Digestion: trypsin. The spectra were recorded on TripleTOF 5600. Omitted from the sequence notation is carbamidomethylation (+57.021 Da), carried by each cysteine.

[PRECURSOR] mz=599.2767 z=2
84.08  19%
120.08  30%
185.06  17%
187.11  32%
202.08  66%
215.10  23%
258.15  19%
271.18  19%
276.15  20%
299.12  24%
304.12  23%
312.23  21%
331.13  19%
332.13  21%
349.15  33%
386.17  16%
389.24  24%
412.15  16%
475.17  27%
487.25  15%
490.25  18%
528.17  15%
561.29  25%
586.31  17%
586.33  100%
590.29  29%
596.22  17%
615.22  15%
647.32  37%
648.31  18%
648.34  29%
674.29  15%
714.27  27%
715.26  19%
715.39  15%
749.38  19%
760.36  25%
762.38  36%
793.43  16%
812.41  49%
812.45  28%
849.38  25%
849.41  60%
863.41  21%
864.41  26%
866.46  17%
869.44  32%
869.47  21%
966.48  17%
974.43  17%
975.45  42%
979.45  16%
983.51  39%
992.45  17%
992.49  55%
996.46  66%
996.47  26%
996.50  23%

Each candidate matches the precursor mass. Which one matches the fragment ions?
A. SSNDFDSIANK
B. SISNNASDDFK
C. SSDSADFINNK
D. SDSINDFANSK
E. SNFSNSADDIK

E: SNFSNSADDIK.

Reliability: 99%
Peaks accounted for: y4 at 490.25, y5 at 561.29, y6 at 648.31, y8 at 849.41, y9 at 996.46, b2 at 202.08, b3 at 349.15, y9-NH3 at 979.45, b2-NH3 at 185.06, b3-NH3 at 332.13, imm K-NH3 at 84.08, imm F at 120.08